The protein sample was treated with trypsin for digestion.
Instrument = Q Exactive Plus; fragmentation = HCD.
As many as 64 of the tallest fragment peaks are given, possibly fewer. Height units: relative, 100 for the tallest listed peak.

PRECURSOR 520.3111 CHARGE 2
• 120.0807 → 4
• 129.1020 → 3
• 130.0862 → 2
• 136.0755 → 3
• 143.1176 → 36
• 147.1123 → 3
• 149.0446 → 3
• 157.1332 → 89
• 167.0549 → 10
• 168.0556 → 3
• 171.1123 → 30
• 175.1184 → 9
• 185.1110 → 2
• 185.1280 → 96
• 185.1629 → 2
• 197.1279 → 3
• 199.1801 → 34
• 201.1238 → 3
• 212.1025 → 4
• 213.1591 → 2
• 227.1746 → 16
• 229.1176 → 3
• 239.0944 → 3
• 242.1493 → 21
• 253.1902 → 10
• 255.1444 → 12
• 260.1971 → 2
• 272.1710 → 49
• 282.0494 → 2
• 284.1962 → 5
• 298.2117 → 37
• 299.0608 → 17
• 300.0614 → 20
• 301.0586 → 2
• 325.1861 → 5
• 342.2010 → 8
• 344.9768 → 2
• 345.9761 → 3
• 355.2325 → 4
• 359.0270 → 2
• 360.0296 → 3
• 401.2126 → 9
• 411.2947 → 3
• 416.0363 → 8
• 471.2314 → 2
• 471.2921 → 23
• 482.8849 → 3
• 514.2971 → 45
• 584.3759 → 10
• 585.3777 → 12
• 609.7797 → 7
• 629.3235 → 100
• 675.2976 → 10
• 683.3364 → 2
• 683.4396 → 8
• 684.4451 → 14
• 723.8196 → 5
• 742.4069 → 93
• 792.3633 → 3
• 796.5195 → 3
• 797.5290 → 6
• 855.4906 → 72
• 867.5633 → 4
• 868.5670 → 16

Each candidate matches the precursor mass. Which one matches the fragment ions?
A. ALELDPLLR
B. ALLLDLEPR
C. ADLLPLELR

ALLLDLEPR, option B.

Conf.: near certain
Ions assigned: [(157.1332, "a2"), (175.1184, "y1"), (185.1280, "b2"), (199.1801, "internal-LL-CO"), (201.1238, "internal-LD-CO"), (227.1746, "internal-LL"), (229.1176, "internal-LD"), (255.1444, "y2-NH3"), (272.1710, "y2"), (298.2117, "b3"), (342.2010, "internal-LLD"), (401.2126, "y3"), (411.2947, "b4"), (514.2971, "y4"), (629.3235, "y5"), (742.4069, "y6"), (855.4906, "y7")]
Looks chimeric with: AVALVLPNLK/2 at m/z 519.34, with y1 147.1123, b2 171.1123, b3 242.1493, y2 260.1971, b4 355.2325, y4 471.2921, y5 584.3759, y6 683.4396, y8 867.5633